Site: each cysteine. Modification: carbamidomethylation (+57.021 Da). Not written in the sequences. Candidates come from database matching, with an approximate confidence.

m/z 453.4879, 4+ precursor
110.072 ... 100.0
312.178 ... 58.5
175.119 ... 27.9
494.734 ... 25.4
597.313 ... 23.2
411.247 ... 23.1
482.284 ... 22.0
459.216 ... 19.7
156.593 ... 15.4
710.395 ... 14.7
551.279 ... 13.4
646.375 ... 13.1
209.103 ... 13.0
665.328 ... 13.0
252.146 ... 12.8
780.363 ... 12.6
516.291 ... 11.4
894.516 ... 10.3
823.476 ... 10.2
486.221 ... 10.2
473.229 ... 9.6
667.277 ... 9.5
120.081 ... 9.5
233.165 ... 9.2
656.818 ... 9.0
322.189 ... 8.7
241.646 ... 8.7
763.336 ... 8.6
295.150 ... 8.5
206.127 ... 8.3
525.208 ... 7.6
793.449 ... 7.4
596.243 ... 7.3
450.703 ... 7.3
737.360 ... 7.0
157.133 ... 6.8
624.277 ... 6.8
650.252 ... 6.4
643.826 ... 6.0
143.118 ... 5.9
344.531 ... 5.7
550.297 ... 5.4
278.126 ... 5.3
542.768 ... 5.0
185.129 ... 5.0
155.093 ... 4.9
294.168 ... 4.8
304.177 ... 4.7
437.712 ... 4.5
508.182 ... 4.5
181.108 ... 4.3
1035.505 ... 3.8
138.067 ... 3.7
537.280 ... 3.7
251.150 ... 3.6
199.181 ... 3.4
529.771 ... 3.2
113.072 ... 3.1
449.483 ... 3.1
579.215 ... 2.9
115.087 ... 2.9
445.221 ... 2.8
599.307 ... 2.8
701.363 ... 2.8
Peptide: HR[Deamidated]DDAALHALLDAVHR
Conf.: 75%
Measured neutral mass: 1809.922 Da
Peak labels:
H immonium: 110.072
y2: 312.178
y1: 175.119
b9++: 494.734
y5: 597.313
y3: 411.247
y4: 482.284
b8++: 459.216
y2++: 156.593
y6: 710.395
b10++: 551.279
internal HA: 209.103
b12++: 665.328
b7: 780.363
y9++: 516.291
y8: 894.516
y7: 823.476
b9-NH3++: 486.221
b6: 667.277
b12-NH3++: 656.818
internal ALH: 322.189
y4++: 241.646
b7-NH3: 763.336
b2: 295.150
y3++: 206.127
b4: 525.208
b5: 596.243
b8-NH3++: 450.703
internal AL-CO: 157.133
b6-NH3: 650.252
y9+++: 344.531
b2-NH3: 278.126
b10-NH3++: 542.768
internal AL: 185.129
y2-H2O: 294.168
b4-NH3: 508.182
internal HA-CO: 181.108
internal LH: 251.150
b5-NH3: 579.215
b11-NH3++: 599.307

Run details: Proteins were proteolysed with trypsin. Acquired on Q Exactive with HCD.